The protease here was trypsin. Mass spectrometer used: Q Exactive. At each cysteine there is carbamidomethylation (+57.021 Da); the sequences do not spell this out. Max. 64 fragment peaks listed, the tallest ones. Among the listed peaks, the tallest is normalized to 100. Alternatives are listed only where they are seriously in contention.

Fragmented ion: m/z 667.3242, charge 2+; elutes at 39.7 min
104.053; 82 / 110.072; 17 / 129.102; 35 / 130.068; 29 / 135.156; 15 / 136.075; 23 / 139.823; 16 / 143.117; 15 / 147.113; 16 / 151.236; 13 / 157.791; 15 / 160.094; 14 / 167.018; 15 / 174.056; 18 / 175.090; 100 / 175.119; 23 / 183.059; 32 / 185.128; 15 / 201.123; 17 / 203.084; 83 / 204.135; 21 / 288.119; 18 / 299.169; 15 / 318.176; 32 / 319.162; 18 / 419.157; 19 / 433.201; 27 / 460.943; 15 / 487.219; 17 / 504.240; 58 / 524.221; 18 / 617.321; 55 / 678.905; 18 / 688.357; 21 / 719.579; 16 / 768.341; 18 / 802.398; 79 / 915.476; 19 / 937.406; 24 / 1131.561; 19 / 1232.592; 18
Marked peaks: M immonium at 104.053 | y1-H2O at 129.102 | y1 at 147.113 | a2 at 175.090 | int AL at 185.128 | b2 at 203.084 | y2 at 204.135 | int ATD at 288.119 | int INA at 299.169 | y3 at 318.176 | b4 at 419.157 | y4 at 433.201 | y5-NH3 at 487.219 | y5 at 504.240 | y6 at 617.321 | y7 at 688.357 | y8 at 802.398 | y9 at 915.476 | y11 at 1131.561
Peptide candidates:
#1 MATDINALADNGK	99%
Modifications: none
Molecular formula: C54H92N16O21S
Error: -0.4 ppm
Backbone bonds with an ion: 10 of 12
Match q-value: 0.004
Peptide ends: one end was not made by the enzyme
Residues the ladder does not order: M1-A2, T3-D4